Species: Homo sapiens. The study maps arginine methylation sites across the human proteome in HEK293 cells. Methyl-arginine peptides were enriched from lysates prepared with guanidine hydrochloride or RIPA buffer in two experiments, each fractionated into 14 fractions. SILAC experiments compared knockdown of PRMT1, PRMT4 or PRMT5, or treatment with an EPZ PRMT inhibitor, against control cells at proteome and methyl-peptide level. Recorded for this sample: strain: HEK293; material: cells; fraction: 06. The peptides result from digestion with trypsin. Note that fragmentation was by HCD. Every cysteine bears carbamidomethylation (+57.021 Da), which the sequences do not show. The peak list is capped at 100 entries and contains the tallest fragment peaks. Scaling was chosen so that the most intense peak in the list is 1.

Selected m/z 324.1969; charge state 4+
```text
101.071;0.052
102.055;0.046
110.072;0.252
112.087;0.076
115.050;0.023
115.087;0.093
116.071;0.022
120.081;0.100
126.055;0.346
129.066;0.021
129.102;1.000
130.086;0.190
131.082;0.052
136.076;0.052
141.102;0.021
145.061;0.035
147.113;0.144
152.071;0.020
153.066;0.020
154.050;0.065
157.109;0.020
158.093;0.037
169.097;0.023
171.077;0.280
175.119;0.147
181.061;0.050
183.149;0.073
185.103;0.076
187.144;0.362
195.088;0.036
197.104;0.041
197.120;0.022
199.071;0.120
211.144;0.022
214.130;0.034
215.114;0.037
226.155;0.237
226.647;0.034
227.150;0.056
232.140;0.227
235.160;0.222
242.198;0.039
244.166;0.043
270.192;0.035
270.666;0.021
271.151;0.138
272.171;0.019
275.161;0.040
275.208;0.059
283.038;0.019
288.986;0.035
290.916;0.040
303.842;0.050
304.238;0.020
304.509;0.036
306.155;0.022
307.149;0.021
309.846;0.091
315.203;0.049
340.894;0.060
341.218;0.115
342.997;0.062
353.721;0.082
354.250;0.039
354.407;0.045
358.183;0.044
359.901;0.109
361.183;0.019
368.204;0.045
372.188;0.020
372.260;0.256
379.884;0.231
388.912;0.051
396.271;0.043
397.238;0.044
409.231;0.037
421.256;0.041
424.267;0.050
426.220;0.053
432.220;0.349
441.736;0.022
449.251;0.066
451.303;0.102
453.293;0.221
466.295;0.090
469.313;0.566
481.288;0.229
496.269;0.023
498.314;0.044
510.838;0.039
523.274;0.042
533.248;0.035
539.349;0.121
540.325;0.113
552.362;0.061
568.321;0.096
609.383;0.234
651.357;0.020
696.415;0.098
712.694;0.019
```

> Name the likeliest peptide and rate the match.
ESGGRPIKPPKK (confidence 0.99)

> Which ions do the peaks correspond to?
147.11	y1+
275.21	y2+
372.26	y3+
469.31	y4+
235.16	y4++
157.11	y4+++
510.84	y9++
340.89	y9+++
539.35	y10++
359.90	y10+++
388.91	y11+++
129.10	y1-H2O+
130.09	y1-NH3+
354.25	y3-H2O+
451.30	y4-H2O+
226.65	y4-NH3++
199.07	b2-H2O+
102.06	a1+
271.15	internal-GGR
358.18	internal-SGGR
368.20	internal-GGRP
424.27	internal-GRPI
112.09	immonium R-NH3